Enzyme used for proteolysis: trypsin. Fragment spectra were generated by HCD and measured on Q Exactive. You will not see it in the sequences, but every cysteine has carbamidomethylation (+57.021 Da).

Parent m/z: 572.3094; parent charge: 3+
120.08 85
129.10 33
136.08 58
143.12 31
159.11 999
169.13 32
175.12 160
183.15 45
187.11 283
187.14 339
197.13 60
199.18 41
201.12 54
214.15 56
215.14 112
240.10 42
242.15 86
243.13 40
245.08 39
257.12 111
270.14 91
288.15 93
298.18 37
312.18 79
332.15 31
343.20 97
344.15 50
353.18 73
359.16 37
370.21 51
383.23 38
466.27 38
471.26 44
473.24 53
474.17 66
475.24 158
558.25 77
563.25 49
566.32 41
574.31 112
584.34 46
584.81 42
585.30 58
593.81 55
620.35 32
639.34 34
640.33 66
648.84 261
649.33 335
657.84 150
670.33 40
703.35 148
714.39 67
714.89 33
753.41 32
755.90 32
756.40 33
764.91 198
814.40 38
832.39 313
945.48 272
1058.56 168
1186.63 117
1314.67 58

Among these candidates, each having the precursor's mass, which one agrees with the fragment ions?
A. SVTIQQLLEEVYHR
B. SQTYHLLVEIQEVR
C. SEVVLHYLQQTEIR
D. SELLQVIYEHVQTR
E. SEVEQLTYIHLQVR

The answer is A, SVTIQQLLEEVYHR. Matched b and y ions stand at 16 for A, 1 for B, 2 for C, 1 for D and 1 for E.

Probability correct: 99%
Explained peaks: 136.08 [immonium Y], 159.11 [a2], 175.12 [y1], 187.11 [b2], 187.14 [internal TI-28], 197.13 [internal TI-18], 201.12 [internal VT], 214.15 [internal IQ-28], 215.14 [internal TI], 242.15 [internal IQ], 243.13 [internal LE], 257.12 [internal QQ], 270.14 [b3-18], 288.15 [b3], 312.18 [y2], 343.20 [internal TIQ], 370.21 [internal IQQ], 383.23 [b4-18], 471.26 [internal TIQQ], 473.24 [y7^2], 475.24 [y3], 574.31 [y4], 584.81 [y9-18^2], 585.30 [y9-17^2], 593.81 [y9^2], 639.34 [b6-18], 640.33 [b6-17], 648.84 [y10-18^2], 649.33 [y10-17^2], 657.84 [y10^2], 703.35 [y5], 755.90 [y12-18^2], 756.40 [y12-17^2], 764.91 [y12^2], 832.39 [y6], 945.48 [y7], 1058.56 [y8], 1186.63 [y9], 1314.67 [y10]